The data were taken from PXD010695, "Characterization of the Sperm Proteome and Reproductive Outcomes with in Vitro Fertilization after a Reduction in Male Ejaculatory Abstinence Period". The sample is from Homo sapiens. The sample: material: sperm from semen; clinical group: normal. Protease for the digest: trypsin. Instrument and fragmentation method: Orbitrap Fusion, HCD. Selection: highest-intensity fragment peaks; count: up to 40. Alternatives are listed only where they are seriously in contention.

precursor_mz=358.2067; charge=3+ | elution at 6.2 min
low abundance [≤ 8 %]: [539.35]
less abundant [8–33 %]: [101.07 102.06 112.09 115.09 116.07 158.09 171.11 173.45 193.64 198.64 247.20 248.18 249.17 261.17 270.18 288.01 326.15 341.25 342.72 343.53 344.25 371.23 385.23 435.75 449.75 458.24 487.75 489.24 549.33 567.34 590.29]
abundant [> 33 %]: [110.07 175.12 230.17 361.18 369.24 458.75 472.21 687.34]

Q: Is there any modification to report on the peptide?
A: Yes, this peptide has a TMT 6/10/11-plex tag on the N-terminus.

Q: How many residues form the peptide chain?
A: It contains 7 residues.

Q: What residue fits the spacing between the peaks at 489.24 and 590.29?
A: Spacing 101.05 -> threonine (T), residue mass 101.05.

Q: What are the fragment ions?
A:
175.12,y1 +R
361.18,y3 +GE
489.24,y4 +Q
590.29,y5 +T
687.34,y6 +P
193.64,b1++ +[TMT6plex]-R
385.23,b5++
449.75,b6++ +E
158.09,y1-NH3
472.21,y4-NH3
567.34,b3-NH3
101.07,immonium Q
102.06,immonium E
112.09,immonium R-NH3
230.17,cleaved tag

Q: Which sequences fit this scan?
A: {"[TMT6plex]-RPTQGER": 0.99}

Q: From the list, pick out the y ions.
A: y1, y3, y4, y5 and y6.